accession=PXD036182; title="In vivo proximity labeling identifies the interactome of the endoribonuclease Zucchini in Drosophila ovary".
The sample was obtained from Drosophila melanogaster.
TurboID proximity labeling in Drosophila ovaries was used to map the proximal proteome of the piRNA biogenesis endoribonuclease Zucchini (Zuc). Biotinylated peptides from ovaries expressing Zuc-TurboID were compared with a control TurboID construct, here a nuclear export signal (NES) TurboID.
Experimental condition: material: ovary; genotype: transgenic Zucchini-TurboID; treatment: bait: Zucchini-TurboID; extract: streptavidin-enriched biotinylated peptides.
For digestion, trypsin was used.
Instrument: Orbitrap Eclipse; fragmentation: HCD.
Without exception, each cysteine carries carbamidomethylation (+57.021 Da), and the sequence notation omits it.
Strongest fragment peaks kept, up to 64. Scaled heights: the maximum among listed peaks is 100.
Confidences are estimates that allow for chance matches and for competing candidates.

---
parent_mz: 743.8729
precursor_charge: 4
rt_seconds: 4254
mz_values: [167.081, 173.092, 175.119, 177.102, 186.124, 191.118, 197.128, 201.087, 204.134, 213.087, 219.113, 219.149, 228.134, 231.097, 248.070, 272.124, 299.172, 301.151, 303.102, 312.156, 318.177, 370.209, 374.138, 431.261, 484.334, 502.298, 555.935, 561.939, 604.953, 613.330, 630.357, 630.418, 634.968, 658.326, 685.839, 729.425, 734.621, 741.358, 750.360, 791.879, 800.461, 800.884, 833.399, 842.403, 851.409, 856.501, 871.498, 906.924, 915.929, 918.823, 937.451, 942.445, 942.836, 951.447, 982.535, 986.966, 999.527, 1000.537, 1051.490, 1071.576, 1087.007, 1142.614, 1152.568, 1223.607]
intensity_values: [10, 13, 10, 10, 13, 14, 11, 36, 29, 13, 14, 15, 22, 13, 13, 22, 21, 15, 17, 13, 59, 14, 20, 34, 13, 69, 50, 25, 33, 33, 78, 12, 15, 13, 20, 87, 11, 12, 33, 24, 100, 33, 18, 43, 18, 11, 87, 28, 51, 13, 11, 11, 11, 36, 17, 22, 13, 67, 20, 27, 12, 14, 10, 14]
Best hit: EDGKSKGFGFVAFETTEAAEAAVQALNGK
Certainty: 99%
Modifications: none; Formula: C131H202N34O45; Calculated monoisotopic mass: 2971.4563 Da; Precursor error: +2.1 ppm; Explained intensity: 78%; Backbone bonds with an ion: 17 of 28; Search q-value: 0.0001; Protein match: Polyadenylate-binding protein (pAbp, P21187)
Peak labels: 204.134 [y(2) +GK] | 318.177 [y(3) +N] | 431.261 [y(4) +L] | 502.298 [y(5) +A] | 630.357 [y(6) +Q] | 729.425 [y(7) +V] | 800.461 [y(8) +A] | 871.498 [y(9) +A] | 1000.537 [y(10) +E] | 1071.576 [y(11) +A] | 1142.614 [y(12) +A] | 1152.568 [b(11)] | 1223.607 [b(12) +A] | 685.839 [b(13)++ +F] | 750.360 [b(14)++ +E] | 800.884 [b(15)++ +T] | 851.409 [b(16)++ +T] | 915.929 [b(17)++ +E] | 951.447 [b(18)++ +A] | 986.966 [b(19)++ +A] | 1051.490 [b(20)++ +E] | 1087.007 [b(21)++ +A] | 186.124 [y(2)-H2O] | 301.151 [y(3)-NH3] | 613.330 [y(6)-NH3] | 982.535 [y(10)-H2O] | 741.358 [b(14)-H2O++] | 791.879 [b(15)-H2O++] | 842.403 [b(16)-H2O++] | 906.924 [b(17)-H2O++] | 942.445 [b(18)-H2O++] | 173.092 [internal EA-CO] | 191.118 [internal AF-CO] | 201.087 [internal EA] | 213.087 [internal ET-H2O] | 219.113 [internal AF] | 228.134 [internal VQ] | 231.097 [internal ET] | 272.124 [internal EAA] | 299.172 [internal AVQ] | 370.209 [internal AAVQ]